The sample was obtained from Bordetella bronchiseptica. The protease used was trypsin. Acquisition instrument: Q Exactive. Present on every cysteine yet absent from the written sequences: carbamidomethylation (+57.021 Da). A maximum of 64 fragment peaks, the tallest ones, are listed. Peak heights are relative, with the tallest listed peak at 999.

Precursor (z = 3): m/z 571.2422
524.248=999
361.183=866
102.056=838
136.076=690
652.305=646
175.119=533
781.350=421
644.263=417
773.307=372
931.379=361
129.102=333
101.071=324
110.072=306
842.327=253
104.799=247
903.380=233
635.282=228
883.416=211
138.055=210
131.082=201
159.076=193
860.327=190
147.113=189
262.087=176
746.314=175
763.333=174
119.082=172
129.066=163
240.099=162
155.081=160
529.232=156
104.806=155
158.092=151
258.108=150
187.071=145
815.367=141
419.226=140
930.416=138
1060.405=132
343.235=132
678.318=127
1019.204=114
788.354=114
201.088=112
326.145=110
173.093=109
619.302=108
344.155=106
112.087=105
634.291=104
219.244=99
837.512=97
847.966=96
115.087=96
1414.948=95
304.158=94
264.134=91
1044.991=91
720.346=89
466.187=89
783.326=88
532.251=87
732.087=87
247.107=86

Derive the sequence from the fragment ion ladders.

The precursor sits at m/z 571.2422 with charge 3+, so the neutral mass is 1710.705 Da.

y ladder as read from the C-terminus, with water plus a proton (19.018) as the base:
y1 175.119: +156.101 = R
y2 304.158: +129.039 = E
y3 361.183: +57.025 = G
y4 524.248: +163.065 = Y
y5 652.305: +128.057 = Q
y6 781.350: +129.045 = E
Subtracting the last y ion from MH+: 930.36 = an open gap

b ions read from the N-terminal end; the starting point is a proton (1.007):
b? 529.232: +528.225 = an open gap
b? 644.263: +115.031 = D
b? 773.307: +129.044 = E
b? 860.327: +87.020 = S
b? 931.379: +71.052 = A
b? 1060.405: +129.026 = E

Sequence with mass gaps: [528.225]DESAEQYGER.

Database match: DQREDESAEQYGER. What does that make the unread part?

528.225 = DQRE (calculated 528.229)
Peptide mass: 1710.708 Da (calculated).

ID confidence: 99%
Peak identities: 101.071 = Q immonium | 102.056 = E immonium | 112.087 = R-NH3 immonium | 131.082 = int(SA-CO) | 136.076 = Y immonium | 158.092 = y1-NH3 | 159.076 = int(SA) | 173.093 = int(AE-CO) | 175.119 = y1 | 187.071 = int(GE) | 201.088 = int(AE) | 240.099 = int(EQ-H2O) | 258.108 = int(EQ) | 304.158 = y2 | 344.155 = y3-NH3 | 361.183 = y3 | 466.187 = b8++ | 524.248 = y4 | 529.232 = b4 | 634.291 = y5-H2O | 635.282 = y5-NH3 | 644.263 = b5 | 652.305 = y5 | 763.333 = y6-H2O | 773.307 = b6 | 781.350 = y6 | 842.327 = b7-H2O | 860.327 = b7 | 903.380 = a8 | 931.379 = b8 | 1060.405 = b9